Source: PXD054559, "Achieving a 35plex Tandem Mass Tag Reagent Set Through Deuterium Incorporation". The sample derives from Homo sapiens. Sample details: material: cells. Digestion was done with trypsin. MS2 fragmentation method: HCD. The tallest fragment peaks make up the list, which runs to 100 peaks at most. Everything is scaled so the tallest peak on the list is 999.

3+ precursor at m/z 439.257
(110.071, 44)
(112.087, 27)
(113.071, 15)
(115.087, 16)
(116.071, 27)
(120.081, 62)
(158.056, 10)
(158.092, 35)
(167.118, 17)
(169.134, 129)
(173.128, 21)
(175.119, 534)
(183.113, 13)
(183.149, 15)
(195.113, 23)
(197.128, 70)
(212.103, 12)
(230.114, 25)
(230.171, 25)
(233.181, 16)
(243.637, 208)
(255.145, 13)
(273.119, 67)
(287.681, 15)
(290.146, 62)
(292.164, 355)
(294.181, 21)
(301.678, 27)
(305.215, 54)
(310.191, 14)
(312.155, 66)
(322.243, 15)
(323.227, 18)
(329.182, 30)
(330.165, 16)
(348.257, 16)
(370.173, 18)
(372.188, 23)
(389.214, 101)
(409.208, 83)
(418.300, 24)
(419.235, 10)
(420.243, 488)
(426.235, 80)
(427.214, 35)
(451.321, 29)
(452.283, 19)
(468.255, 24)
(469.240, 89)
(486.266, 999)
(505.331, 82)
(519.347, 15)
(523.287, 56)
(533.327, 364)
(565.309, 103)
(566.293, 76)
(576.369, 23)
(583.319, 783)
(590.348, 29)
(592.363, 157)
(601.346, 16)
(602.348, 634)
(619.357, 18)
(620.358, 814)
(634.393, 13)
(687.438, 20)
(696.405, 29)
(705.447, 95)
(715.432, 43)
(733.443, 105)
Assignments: {"175.119": "y1 +R", "290.146": "y2 +D", "389.214": "y3 +V", "195.113": "y3++", "486.266": "y4 +P", "243.637": "y4++", "583.319": "y5 +P", "292.164": "y5++", "696.405": "y6 +L", "420.243": "b1 +(tmtpro)-D", "533.327": "b2 +L", "620.358": "b3 +S", "733.443": "b4 +L", "158.092": "y1-NH3", "273.119": "y2-NH3", "372.188": "y3-NH3", "468.255": "y4-H2O", "469.240": "y4-NH3", "565.309": "y5-H2O", "566.293": "y5-NH3", "602.348": "b3-H2O", "715.432": "b4-H2O", "505.331": "a2", "592.363": "a3", "705.447": "a4", "169.134": "int. PV-CO", "197.128": "int. PV", "294.181": "int. PPV", "312.155": "int. PVD", "409.208": "int. PPVD", "112.087": "imm. R-NH3", "305.215": "whole tag"}
Peptide: (tmtpro)-DLSLPPVDR [0.99]
PTMs: a TMTpro tag on the N-terminus
Calculated monoisotopic mass: 1314.7468 Da
Explained intensity: 88%
Bonds covered: 8 of 8
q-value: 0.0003
Species: Homo sapiens
Observed mass: 1314.749 Da